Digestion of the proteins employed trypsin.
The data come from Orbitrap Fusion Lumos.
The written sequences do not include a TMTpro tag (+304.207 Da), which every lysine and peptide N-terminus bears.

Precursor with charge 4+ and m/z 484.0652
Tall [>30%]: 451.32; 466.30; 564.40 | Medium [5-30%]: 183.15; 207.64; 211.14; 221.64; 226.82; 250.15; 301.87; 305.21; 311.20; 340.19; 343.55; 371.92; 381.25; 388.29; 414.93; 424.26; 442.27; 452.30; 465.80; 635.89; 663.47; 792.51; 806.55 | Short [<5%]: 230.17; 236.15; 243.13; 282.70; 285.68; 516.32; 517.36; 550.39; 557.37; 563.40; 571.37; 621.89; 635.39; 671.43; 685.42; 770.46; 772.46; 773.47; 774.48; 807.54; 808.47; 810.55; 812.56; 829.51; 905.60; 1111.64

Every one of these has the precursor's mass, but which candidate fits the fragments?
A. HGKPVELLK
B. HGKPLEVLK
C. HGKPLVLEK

Choice B (HGKPLEVLK). Matched b and y fragment ions: 12 for A, 17 for B and 11 for C.

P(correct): 99%
Matched peaks:
183.15	internal PL-CO
211.14	internal PL
221.64	b(1)++
243.13	internal LE
250.15	b(2)++
282.70	y(2)++
305.21	intact tag
311.20	b(3)+++
340.19	internal PLE
343.55	b(4)+++
381.25	b(5)+++
424.26	b(6)+++
442.27	b(1)+
451.32	y(1)+
466.30	b(3)++
564.40	y(2)+
571.37	b(5)++
635.89	b(6)++
663.47	y(3)+
685.42	b(7)++
792.51	y(4)+
905.60	y(5)+